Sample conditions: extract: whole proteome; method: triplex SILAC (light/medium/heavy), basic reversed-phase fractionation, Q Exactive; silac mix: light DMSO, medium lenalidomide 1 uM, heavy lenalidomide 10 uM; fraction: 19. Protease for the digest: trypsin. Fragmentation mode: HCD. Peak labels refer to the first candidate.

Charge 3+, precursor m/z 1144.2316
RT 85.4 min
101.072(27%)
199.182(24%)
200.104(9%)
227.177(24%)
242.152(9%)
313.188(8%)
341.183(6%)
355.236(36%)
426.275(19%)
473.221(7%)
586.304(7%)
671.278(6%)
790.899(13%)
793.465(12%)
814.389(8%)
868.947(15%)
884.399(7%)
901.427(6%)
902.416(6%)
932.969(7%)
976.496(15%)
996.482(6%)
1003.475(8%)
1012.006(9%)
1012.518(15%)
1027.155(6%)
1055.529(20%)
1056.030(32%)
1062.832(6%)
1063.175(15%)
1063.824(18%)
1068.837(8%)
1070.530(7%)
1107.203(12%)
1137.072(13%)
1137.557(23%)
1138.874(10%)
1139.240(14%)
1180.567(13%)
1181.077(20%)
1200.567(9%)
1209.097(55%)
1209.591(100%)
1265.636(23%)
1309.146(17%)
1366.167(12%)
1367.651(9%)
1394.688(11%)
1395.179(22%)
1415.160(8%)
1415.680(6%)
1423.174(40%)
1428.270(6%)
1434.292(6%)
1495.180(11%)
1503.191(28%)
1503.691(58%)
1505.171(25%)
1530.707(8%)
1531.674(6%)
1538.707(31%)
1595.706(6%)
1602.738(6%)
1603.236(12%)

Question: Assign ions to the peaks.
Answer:
1209.59: y22 2+ isotope
1503.69: y28 2+ isotope
1209.10: y22 2+
1423.17: y27 2+
355.24: b3
1056.03: y19 2+ isotope
1538.71: y29 2+
1503.19: y28 2+
101.07: immonium Q
227.18: b2
199.18: a2
1265.64: y23 2+
1395.18: y26 2+ isotope
1181.08: y21 2+ isotope
1055.53: y19 2+
426.28: b4
1309.15: y24 2+
868.95: y15 2+
976.50: y17 2+
1137.07: y20 2+
1180.57: y21 2+
790.90: y13 2+
1603.24: y30 2+ isotope
793.47: y7
1366.17: y25 2+
1394.69: y26 2+
1012.01: y18 2+
242.15: internal-LQ
200.10: internal-QA
1200.57: y22-NH3 2+
1003.48: y18-NH3 2+
313.19: internal-LQA
1068.84: y30 3+
814.39: b8
932.97: y16 2+
884.40: b9-NH3
586.30: b5
473.22: internal-LQAC[Carbamidomethyl]
901.43: b9
996.48: b10-H2O
1602.74: y30 2+

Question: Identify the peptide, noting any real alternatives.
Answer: ILQAC[Carbamidomethyl]GGNSLGSYSASQGVNC[Carbamidomethyl]IREDVAAYITR
P(correct): 99%